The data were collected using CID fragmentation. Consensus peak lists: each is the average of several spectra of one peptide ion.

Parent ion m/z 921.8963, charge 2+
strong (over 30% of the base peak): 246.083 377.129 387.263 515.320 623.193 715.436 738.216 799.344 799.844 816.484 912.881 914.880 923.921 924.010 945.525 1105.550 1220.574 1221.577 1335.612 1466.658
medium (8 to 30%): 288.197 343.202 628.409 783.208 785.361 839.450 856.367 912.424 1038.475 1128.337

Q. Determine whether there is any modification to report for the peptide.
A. Yes, it carries carbamidomethylation on C7.

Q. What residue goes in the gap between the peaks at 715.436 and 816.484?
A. They sit 101.048 apart, and that matches threonine (T) (residue mass 101.048).

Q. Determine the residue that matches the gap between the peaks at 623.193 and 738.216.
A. The distance between the peaks is 115.023, which fits the residue mass of aspartate (D), 115.027.

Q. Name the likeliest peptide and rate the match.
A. MNMMDDC(cam)ETSLQVLR 99%

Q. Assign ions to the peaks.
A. 288.20 y2 | 387.26 y3 | 515.32 y4 | 628.41 y5 | 715.44 y6 | 816.48 y7 | 945.53 y8 | 1105.55 y9 | 1220.57 y10 | 1335.61 y11 | 1466.66 y12 | 799.34 y13++ | 856.37 y14++ | 246.08 b2 | 377.13 b3 | 623.19 b5 | 738.22 b6 | 1128.34 b9 | 912.88 prec-H2O++ | 799.84 y13++ M+1 | 1221.58 y10 M+1

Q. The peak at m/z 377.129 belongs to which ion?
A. The annotation at m/z 377.129 is b3, which stands for the first 3 residues (MNM), charge 1+.

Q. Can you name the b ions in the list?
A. b2, b3, b5, b6 and b9.